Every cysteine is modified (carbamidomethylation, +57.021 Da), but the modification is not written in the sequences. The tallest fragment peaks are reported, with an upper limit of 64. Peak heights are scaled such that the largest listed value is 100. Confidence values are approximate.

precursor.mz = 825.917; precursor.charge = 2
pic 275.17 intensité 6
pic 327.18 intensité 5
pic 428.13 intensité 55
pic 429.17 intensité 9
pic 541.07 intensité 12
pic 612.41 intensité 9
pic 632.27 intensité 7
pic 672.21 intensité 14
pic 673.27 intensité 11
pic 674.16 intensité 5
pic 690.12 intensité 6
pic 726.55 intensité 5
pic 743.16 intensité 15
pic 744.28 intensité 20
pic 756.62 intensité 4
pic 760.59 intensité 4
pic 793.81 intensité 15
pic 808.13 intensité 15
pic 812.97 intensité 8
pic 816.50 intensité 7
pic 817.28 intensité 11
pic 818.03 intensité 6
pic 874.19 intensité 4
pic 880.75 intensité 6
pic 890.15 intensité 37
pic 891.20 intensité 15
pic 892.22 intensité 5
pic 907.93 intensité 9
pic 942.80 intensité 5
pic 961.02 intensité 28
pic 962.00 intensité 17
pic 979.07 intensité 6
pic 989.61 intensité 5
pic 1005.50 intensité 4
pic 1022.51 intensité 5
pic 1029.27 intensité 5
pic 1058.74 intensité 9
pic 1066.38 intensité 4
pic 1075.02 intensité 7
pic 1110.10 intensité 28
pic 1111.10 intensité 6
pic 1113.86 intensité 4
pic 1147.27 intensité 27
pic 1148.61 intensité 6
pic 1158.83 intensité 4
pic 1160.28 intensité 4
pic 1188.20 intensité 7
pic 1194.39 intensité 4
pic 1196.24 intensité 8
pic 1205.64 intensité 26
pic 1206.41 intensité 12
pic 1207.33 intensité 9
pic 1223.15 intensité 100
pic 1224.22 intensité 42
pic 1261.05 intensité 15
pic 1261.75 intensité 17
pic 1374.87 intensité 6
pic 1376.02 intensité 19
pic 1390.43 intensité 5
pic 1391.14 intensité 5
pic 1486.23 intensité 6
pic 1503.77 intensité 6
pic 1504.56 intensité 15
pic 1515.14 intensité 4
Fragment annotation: 428.13 (y4) | 541.07 (y5) | 672.21 (y6) | 890.15 (y8) | 1147.27 (y10) | 690.12 (b6) | 907.93 (b8) | 979.07 (b9) | 1110.10 (b10) | 1223.15 (b11) | 1504.56 (b14) | 743.16 (y7 or b7-H2O) | 429.17 (y4 M+1) | 1111.10 (b10 M+1) | 1224.22 (b11 M+1)
Match: M[Oxidation]QNGGWAFAMIPAIK (99%)
Modifications: oxidation on M1
Elemental formula: C75H115N19O19S2
Calculated monoisotopic mass: 1649.8058 Da
Matched intensity: 47%
Backbone bonds with an ion: 8 of 14
Taxon: Trichococcus patagoniensis
Residues whose order the peaks leave open: M1-G5, P12-I14

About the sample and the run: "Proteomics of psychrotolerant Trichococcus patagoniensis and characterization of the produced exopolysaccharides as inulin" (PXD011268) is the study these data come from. The sample derives from Trichococcus patagoniensis. Proteolysis was carried out with trypsin. Recorded with CID fragmentation (instrument: LTQ Orbitrap). Fragment tolerance: 0.5 m/z.